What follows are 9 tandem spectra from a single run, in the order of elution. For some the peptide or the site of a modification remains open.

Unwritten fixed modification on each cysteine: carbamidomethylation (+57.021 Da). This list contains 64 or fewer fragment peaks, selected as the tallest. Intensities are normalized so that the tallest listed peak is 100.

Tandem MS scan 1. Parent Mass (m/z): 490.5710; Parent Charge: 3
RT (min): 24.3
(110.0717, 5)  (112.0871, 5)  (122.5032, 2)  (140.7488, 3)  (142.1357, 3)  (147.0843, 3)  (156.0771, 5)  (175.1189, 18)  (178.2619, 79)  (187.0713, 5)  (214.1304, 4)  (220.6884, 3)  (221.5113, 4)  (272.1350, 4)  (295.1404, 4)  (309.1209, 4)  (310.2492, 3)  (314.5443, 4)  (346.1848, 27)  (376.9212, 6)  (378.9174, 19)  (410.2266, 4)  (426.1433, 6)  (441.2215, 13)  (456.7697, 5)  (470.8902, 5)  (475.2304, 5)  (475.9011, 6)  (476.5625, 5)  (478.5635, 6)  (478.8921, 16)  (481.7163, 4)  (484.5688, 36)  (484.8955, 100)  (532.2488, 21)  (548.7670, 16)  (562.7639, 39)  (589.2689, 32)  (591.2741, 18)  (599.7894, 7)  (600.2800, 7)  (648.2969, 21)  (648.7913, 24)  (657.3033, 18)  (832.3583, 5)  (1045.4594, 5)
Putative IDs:
#1 NRRPNGGEGGEGNR: 99%
Assigned peaks:
175.1189,y1
346.1848,y3
475.2304,y4
532.2488,y5
589.2689,y6
295.1404,y6 2+
832.3583,y9
600.2800,y12 2+
214.1304,b3 2+
441.2215,b8 2+
562.7639,b11 2+
591.2741,b12 2+
648.2969,b13 2+
272.1350,y2-NH3
410.2266,b3-NH3
484.5688,prec-H2O 3+
484.8955,prec-NH3 3+
187.0713,int GE
112.0871,Imm-R-NH3

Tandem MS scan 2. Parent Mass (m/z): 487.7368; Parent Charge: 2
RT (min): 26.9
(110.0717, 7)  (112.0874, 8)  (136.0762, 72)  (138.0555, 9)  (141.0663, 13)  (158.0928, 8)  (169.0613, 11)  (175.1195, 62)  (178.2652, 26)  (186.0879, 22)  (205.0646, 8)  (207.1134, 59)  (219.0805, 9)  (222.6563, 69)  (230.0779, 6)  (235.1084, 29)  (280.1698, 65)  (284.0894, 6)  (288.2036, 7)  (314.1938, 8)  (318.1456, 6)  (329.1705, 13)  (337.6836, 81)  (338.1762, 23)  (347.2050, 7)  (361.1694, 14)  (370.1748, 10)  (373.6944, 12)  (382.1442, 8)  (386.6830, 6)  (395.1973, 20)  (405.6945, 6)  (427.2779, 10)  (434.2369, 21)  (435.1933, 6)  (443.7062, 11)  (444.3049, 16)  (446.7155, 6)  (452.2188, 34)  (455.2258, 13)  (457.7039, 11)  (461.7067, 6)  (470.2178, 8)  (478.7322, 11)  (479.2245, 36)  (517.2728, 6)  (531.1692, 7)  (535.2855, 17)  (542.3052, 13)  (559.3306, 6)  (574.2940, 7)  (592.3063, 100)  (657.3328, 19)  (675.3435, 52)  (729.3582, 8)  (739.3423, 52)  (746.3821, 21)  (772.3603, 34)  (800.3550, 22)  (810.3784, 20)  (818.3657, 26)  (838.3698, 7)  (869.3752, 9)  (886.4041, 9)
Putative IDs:
#1 ANDDDLRR: 99%
Assigned peaks:
175.1195,y1
444.3049,y3
559.3306,y4
280.1698,y4 2+
337.6836,y5 2+
395.1973,y6 2+
452.2188,y7 2+
186.0879,b2
531.1692,b5
800.3550,b7
314.1938,y2-NH3
427.2779,y3-NH3
542.3052,y4-NH3
657.3328,y5-NH3
329.1705,y5-NH3 2+
772.3603,y6-NH3
386.6830,y6-NH3 2+
886.4041,y7-NH3
443.7062,y7-NH3 2+
169.0613,b2-NH3
284.0894,b3-NH3
158.0928,a2
478.7322,prec-H2O 2+
479.2245,prec-NH3 2+
112.0874,Imm-R-NH3
Looks chimeric with: YAM(+15.99)GTSTAR (2+, m/z 487.22): b2 235.1084, y3 347.2050, b3 382.1442, y4 434.2369, y5 535.2855, y6 592.3063, y7 739.3423, y8 810.3784

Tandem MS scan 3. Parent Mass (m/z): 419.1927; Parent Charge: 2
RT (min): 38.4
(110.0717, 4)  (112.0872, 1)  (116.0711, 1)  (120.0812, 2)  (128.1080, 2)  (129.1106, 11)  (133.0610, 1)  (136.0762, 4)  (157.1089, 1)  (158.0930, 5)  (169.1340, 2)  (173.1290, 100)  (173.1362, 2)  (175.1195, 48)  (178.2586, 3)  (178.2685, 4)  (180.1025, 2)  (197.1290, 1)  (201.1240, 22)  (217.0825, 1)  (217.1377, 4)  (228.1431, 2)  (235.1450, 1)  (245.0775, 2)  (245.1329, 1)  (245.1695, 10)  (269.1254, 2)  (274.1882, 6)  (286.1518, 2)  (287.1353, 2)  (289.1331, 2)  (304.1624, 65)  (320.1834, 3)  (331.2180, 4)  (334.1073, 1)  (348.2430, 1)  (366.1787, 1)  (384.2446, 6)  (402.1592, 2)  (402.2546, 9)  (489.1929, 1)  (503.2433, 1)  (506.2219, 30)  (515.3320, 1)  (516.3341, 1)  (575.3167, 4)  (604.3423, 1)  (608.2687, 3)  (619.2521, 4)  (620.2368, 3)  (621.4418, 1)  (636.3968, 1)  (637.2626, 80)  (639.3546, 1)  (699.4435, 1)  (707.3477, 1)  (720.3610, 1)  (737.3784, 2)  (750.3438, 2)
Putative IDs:
#1 SLMSDER: 90%
Assigned peaks:
175.1195,y1
304.1624,y2
506.2219,y4
637.2626,y5
750.3438,y6
201.1240,b2
157.1089,y1-H2O
158.0930,y1-NH3
286.1518,y2-H2O
287.1353,y2-NH3
402.1592,y3-NH3
489.1929,y4-NH3
619.2521,y5-H2O
620.2368,y5-NH3
173.1290,a2
217.0825,int DE-CO
217.1377,int LM-CO
245.0775,int DE
245.1329,int LM
334.1073,int MSD
112.0872,Imm-R-NH3

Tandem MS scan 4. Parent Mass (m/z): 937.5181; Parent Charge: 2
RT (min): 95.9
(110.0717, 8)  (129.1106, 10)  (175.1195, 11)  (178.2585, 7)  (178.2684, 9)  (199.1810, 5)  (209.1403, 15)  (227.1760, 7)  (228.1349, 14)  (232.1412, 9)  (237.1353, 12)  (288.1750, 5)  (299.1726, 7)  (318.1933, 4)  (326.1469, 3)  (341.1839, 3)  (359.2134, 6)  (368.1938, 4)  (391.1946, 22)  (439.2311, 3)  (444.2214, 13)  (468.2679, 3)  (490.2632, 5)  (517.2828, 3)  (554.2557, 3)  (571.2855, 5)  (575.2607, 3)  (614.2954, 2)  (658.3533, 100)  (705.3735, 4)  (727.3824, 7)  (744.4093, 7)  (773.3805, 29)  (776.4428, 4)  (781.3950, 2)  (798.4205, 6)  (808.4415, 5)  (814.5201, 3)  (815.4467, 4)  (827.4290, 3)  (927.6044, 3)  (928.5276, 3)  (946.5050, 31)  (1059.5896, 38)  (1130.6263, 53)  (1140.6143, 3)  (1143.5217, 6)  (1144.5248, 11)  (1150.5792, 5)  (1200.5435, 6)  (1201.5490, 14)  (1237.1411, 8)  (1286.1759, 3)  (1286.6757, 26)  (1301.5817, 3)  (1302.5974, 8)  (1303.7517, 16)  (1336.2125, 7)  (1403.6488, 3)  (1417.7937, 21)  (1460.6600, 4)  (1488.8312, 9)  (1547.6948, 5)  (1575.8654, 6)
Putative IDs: unassigned

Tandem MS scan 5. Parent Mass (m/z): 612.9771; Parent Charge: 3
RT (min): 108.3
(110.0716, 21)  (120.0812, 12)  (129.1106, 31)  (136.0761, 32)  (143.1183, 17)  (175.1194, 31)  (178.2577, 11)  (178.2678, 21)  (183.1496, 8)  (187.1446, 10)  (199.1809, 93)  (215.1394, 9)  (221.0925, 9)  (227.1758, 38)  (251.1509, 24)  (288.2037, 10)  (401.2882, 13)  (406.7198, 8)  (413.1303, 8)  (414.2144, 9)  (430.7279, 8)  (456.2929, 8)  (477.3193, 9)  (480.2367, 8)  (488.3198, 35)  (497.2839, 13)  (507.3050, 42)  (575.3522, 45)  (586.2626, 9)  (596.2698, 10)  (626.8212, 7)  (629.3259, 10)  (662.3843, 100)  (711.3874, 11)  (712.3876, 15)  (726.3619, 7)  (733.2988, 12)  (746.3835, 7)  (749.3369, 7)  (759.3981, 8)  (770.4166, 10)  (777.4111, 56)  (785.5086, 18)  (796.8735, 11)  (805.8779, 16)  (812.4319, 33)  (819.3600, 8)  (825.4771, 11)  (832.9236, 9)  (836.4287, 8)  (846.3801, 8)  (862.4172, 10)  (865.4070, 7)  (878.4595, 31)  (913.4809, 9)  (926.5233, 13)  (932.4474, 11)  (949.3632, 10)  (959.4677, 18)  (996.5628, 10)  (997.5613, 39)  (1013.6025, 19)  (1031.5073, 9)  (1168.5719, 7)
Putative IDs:
#1 LILHYGDM(+15.99)TDSSSLIR: 99%
Assigned peaks:
175.1194,y1
288.2037,y2
401.2882,y3
488.3198,y4
575.3522,y5
662.3843,y6
777.4111,y7
878.4595,y8
749.3369,y13 2+
805.8779,y14 2+
862.4172,y15 2+
227.1758,b2
477.3193,b4
812.4319,b7
406.7198,b7 2+
959.4677,b8
480.2367,b8 2+
759.3981,y7-H2O
430.7279,y8-H2O 2+
796.8735,y14-H2O 2+
199.1809,a2
221.0925,int YG
251.1509,int LH
414.2144,int LHY
110.0716,Imm-H
136.0761,Imm-Y

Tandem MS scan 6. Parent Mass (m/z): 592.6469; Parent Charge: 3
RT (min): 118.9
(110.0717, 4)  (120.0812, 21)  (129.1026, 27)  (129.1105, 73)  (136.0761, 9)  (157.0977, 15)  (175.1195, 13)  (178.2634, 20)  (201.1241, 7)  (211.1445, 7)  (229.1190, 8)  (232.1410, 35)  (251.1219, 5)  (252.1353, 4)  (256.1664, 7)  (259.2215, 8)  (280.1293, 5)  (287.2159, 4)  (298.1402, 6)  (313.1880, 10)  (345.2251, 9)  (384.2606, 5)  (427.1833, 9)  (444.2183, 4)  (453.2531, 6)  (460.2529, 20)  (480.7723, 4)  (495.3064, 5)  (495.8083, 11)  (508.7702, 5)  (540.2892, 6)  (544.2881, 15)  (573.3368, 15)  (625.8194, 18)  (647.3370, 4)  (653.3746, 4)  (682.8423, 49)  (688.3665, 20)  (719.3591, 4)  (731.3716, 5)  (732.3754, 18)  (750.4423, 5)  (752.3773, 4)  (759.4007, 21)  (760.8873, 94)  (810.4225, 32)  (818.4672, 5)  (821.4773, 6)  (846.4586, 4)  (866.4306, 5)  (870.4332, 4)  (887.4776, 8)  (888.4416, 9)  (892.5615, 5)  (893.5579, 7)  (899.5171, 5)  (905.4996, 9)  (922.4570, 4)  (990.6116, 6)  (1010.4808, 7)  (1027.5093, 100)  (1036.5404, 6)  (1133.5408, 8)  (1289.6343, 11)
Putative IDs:
#1 GVVGVNYATAMLRPDGR: 99%
Assigned peaks:
175.1195,y1
232.1410,y2
444.2183,y4
508.7702,y9 2+
544.2881,y10 2+
625.8194,y11 2+
682.8423,y12 2+
732.3754,y13 2+
760.8873,y14 2+
810.4225,y15 2+
157.0977,b2
256.1664,b3
313.1880,b4
752.3773,y14-NH3 2+
129.1026,a2
136.0761,Imm-Y

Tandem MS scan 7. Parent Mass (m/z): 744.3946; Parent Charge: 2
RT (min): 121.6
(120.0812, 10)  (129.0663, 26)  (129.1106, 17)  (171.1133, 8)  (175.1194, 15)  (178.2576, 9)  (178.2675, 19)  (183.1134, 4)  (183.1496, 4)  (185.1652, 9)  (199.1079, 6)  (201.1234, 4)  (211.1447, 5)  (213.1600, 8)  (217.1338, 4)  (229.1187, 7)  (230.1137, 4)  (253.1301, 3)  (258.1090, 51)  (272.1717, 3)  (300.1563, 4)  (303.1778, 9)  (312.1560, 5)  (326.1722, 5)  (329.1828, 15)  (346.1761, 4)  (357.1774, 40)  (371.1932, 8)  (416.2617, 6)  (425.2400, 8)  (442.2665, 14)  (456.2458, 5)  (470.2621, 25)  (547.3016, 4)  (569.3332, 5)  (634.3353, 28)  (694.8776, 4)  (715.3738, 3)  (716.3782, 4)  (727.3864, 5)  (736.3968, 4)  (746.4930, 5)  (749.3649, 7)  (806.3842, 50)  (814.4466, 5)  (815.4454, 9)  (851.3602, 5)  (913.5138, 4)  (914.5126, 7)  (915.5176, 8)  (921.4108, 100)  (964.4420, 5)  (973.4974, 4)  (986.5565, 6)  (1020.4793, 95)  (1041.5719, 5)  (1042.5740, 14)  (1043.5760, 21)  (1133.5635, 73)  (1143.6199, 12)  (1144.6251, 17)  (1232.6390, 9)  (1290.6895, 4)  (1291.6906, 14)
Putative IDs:
#1 TPFTGAVVENLSPR: 90%
Assigned peaks:
175.1194,y1
272.1717,y2
715.3738,y6
814.4466,y7
913.5138,y8
1041.5719,y10
199.1079,b2
346.1761,b3
171.1133,a2
120.0812,Imm-F
Looks chimeric with: GAEVLVDGDSMLGAR (2+, m/z 745.37): b2 129.0663, b3 258.1090, y3 303.1778, b4 357.1774, y4 416.2617, b5 470.2621, y5 547.3016, b6 569.3332, y6 634.3353, y7 749.3649, y8 806.3842, y9 921.4108, y10 1020.4793, y11 1133.5635, y12 1232.6390

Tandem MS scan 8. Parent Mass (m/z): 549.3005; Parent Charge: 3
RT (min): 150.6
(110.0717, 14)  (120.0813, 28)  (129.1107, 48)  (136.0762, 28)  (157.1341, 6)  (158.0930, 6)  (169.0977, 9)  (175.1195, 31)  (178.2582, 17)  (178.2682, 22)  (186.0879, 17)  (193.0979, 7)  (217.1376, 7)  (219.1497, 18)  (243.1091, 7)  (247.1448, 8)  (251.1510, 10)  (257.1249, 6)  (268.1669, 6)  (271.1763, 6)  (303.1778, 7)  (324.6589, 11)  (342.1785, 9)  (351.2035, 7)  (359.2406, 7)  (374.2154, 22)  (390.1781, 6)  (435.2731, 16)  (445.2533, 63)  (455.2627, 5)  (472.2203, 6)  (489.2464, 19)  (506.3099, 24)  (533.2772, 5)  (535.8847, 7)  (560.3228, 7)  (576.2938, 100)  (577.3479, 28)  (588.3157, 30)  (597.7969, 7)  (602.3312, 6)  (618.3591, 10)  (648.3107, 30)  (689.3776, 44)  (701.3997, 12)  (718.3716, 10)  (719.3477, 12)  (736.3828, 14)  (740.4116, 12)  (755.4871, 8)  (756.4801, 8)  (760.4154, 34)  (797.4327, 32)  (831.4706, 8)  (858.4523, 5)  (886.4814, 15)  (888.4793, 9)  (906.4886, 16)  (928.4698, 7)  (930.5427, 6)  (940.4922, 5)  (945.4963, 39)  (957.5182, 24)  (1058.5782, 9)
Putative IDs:
#1 VFGGQVIGQALMAAQR: 99%
Assigned peaks:
175.1195,y1
303.1778,y2
374.2154,y3
445.2533,y4
576.2938,y5
689.3776,y6
760.4154,y7
888.4793,y8
945.4963,y9
1058.5782,y10
247.1448,b2
489.2464,b5
588.3157,b6
701.3997,b7
886.4814,b9
957.5182,b10
158.0930,y1-NH3
928.4698,y9-NH3
472.2203,b5-NH3
740.4116,b8-H2O
940.4922,b10-NH3
219.1497,a2
560.3228,a6
186.0879,int GQ
243.1091,int GGQ
257.1249,int GQA
342.1785,int GGQV
390.1781,int FGGQ
120.0813,Imm-F

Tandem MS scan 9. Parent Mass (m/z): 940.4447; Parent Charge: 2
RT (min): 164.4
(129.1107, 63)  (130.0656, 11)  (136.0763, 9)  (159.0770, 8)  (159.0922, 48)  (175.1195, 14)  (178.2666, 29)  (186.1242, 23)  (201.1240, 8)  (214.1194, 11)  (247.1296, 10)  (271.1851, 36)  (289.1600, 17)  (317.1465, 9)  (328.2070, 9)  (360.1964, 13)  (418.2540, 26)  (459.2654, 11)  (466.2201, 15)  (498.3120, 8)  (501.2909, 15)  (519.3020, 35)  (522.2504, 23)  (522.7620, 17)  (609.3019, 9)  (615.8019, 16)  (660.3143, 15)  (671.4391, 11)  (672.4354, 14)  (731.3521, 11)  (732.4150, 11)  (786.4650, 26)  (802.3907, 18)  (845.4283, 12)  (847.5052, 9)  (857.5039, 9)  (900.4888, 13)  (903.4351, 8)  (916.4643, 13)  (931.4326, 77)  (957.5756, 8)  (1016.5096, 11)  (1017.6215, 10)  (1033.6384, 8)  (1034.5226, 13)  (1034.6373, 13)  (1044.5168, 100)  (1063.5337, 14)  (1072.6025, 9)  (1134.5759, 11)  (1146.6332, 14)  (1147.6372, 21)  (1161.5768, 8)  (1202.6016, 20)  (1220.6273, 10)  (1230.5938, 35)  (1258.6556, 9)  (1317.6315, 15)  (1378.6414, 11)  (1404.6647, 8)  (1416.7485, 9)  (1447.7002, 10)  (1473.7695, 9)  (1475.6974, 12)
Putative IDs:
#1 RMTAAEAAELWSSAASDI: 98%
Assigned peaks:
247.1296,y2
660.3143,b6
731.3521,b7
802.3907,b8
931.4326,b9
466.2201,b9 2+
1044.5168,b10
522.7620,b10 2+
1230.5938,b11
615.8019,b11 2+
1317.6315,b12
1404.6647,b13
1475.6974,b14
903.4351,a9
1202.6016,a11
1447.7002,a14
317.1465,int SSAA
159.0922,Imm-W

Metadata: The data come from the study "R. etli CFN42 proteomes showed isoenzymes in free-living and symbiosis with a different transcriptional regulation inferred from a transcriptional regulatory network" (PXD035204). The material is from Rhizobium etli CFN 42. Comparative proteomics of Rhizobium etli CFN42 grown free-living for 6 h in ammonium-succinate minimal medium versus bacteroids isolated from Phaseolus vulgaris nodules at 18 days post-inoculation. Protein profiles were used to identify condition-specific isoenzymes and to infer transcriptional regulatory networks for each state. Recorded for this sample: strain: CFN42; material: free-living cells; setting: free-living culture; time: 6 h growth; medium: minimal medium with ammonium chloride and succinate. The peptides come from proteins digested with trypsin. Instrument: LTQ; fragmentation: HCD.